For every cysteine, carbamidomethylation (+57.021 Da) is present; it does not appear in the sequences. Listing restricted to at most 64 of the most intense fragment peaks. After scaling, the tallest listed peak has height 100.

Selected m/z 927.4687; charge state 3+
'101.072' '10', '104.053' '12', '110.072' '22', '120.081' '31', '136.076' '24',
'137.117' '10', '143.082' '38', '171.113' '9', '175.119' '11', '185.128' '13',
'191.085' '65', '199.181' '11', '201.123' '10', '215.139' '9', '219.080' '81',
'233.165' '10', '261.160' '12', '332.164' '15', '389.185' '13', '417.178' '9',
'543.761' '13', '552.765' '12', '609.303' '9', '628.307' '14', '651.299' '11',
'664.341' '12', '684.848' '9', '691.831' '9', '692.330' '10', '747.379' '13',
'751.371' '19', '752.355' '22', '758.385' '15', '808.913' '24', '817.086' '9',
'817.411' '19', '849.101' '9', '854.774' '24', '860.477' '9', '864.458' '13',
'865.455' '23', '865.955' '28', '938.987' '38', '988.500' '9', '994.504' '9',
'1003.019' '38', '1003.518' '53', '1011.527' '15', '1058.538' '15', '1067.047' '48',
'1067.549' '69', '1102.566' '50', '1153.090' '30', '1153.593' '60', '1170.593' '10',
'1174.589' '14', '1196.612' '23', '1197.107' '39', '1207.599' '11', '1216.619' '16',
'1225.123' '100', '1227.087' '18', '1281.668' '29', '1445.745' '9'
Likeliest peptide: SMIGSTAQQFLTFLSHRGEETGNIR (confident, 99%)
Monoisotopic mass: 2779.3712 Da
Error: +4.7 ppm
Bond coverage: 14 of 24
Protein match: Phosphatidylinositol 3,4,5-trisphosphate 5-phosphatase 2 (INPPL1, O15357)
Observed mass: 2779.384 Da
Order not shown by the fragments: S1-M2, S15-I24
Ions assigned: immonium Q (101.072) | immonium M (104.053) | immonium H (110.072) | immonium F (120.081) | IG internal (171.113) | y1 (175.119) | a2 (191.085) | LS internal (201.123) | LT internal (215.139) | b2 (219.080) | FL-CO internal (233.165) | FL internal (261.160) | b3 (332.164) | b4 (389.185) | y11(2+) (628.307) | y12(2+) (684.848) | y13(2+) (758.385) | y14(2+) (808.913) | y22(3+) (817.086) | y23(3+) (854.774) | y15(2+) (865.455) | y15(2+) 13C (865.955) | y16(2+) (938.987) | y17-NH3(2+) (994.504) | y17(2+) (1003.019) | y17(2+) 13C (1003.518) | y18-NH3(2+) (1058.538) | y18(2+) (1067.047) | y18(2+) 13C (1067.549) | y19(2+) (1102.566) | y20(2+) (1153.090) | y20(2+) 13C (1153.593) | y21(2+) (1196.612) | y21(2+) 13C (1197.107) | y22(2+) (1225.123) | y23(2+) (1281.668)

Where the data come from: organism=Homo sapiens. The protease used was trypsin. Fragmentation | HCD.